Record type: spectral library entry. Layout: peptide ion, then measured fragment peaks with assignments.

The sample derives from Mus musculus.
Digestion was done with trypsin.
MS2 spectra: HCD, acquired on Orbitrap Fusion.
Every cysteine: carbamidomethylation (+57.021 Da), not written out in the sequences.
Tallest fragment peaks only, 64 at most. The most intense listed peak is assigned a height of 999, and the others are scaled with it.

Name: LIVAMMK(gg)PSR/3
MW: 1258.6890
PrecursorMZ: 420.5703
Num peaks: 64
104.053 123 Imm-M
110.071 114
115.050 77
120.081 999
127.087 70
129.102 280
130.086 118
133.043 102
140.143 65
141.102 57
143.118 138
147.113 234
165.103 64
171.113 143
175.091 73
175.119 224 y_1+
177.102 118
180.105 57 y_3++
185.165 113
199.180 574 a_2+
201.123 45
203.084 51
213.159 59
227.175 177 b_2+
230.059 49
231.112 131
233.165 76
236.647 57
245.125 51 y_2-NH3+
249.124 80
251.150 56
262.150 115 y_2+
271.141 51
275.080 45
284.198 51 int IVA
294.181 139
302.152 70 int VAM
326.244 57 b_3+
341.192 58 y_3-H2O+
342.177 84 y_3-NH3+
359.203 731 y_3+
365.218 91
366.695 57 y_5++
375.236 52
425.768 77
466.266 242
472.287 439
480.326 55
505.224 64 int MMK(gg)
563.364 43
565.336 128
581.380 93
600.384 143
601.339 328 y_4+
618.335 45
666.466 116
675.354 56
694.466 62
713.467 127
732.383 474 y_5+
850.526 69
863.423 357 y_6+
877.432 45
934.459 304 y_7+
Probability: 99%

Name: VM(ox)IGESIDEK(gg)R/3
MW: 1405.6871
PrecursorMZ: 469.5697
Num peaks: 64
104.053 32 Imm-M
110.071 26
115.050 29
129.102 36
136.076 50
153.066 40
155.117 21
166.086 205
170.092 268
171.112 24
173.128 37
175.119 144 y_1+
187.071 23
201.069 22
217.082 26
218.096 165
229.064 26
230.085 41
233.131 66
236.138 21
246.091 129
247.111 145 b_2+
261.126 35
269.058 26
274.104 24 int GES
288.178 52
302.655 32
303.113 65
344.155 26
360.193 38 b_3+
361.183 105
369.178 23
385.257 24
387.191 24
417.263 92 y_2+
418.194 38
453.193 38
489.282 26
507.220 42
524.246 300
528.293 26 y_3-H2O+
546.303 149 y_3+
547.297 53
551.282 21
569.290 42 b_6-CH4SO+
586.297 21
604.305 95
615.279 37 b_6-H2O+
633.289 41 b_6+
637.330 153
643.319 32 y_4-H2O+
644.302 28 y_4-NH3+
661.327 524 y_4+
677.326 28
694.352 999
774.412 54 y_5+
804.423 23
825.393 60
835.377 266
861.441 85 y_6+
933.463 45
990.479 45 y_7+
1046.539 25
1047.511 117 y_8+
Probability: 99%

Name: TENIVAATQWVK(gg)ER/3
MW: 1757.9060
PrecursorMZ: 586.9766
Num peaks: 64
101.070 68 Imm-Q
120.080 78
129.101 43
130.065 53
136.076 123
140.070 70
143.117 49 int VA-CO
159.075 63
159.091 295 Imm-W
168.065 53
171.112 81 int VA
173.482 43
175.119 150 y_1+
182.081 127
183.149 50
185.092 72
187.071 70
199.180 60
200.139 306 int NI-CO
203.102 478 a_2+
226.119 51
228.134 218 int NI
230.113 87 int TQ
231.097 443 b_2+
242.149 67 int VAA
244.093 46 int EN
253.118 57
282.181 58
304.161 101 y_2+
327.201 108 int NIV
345.141 317 b_3+
398.239 54 int NIVA
430.229 98 a_4+
458.224 98 b_4+
471.250 104 y_6-H2O++
492.282 78
529.273 49 y_3-NH3+
546.299 556 y_3+
557.292 83 b_5+
628.332 96 b_6+
645.369 616 y_4+
657.339 43 int WVK(gg)E
682.337 47 b_7-NH3+
688.399 73
699.369 44 b_7+
710.317 143
740.390 46
765.390 45
816.450 44
817.453 59
831.447 999 y_5+
855.432 82
942.482 107 y_6-NH3+
946.485 81
959.510 302 y_6+
960.528 116
986.462 45
1060.551 278 y_7+
1114.567 57
1131.590 264 y_8+
1184.607 51 y_9-H2O+
1202.625 315 y_9+
1301.700 150 y_10+
1302.688 59
Probability: 99%